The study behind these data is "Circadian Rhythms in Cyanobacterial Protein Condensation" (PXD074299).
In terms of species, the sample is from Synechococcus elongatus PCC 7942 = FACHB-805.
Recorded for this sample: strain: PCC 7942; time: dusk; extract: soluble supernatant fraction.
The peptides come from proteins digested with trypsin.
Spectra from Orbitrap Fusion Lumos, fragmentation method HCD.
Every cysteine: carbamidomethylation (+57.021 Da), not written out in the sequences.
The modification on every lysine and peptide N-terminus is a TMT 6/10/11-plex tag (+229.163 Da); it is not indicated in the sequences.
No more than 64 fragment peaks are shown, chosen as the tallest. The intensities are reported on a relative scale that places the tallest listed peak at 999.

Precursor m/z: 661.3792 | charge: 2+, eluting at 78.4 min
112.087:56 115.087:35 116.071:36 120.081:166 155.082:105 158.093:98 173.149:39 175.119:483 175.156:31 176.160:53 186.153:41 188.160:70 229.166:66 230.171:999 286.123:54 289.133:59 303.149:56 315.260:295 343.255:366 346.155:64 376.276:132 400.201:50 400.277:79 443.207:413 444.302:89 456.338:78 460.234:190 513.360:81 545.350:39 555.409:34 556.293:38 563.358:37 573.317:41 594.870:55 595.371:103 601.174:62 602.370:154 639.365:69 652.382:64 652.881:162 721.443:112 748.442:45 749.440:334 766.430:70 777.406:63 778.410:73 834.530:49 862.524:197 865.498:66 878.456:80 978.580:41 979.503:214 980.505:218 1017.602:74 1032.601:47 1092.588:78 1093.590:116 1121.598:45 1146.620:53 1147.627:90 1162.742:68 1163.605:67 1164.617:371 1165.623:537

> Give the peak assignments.
  175.12 y1 +R
  460.23 y4 +PGM
  573.32 y5 +L
  777.41 y7 +GF
  878.46 y8 +T
  979.50 y9 +T
  343.26 b1 +L
  444.30 b2 +T
  545.35 b3 +T
  602.37 b4 +G
  749.44 b5 +F
  862.52 b6 +L
  158.09 y1-17
  289.13 y2-17
  346.16 y3-17
  443.21 y4-17
  556.29 y5-17
  315.26 a1
  721.44 a5
  834.53 a6
  155.08 internal-PG
  286.12 internal-PGM
  112.09 immonium R-17
  120.08 immonium F
  230.17 tag ion
  980.51 y9+i

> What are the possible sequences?
LTTGFLPGMR (0.99)
Another precursor seems to contribute: LIVGGFEK, charge 2, m/z 660.92; its peaks: y1 376.28, b2 456.34, b3 555.41, y3 652.38, y5 766.43, y6 865.50, y7 978.58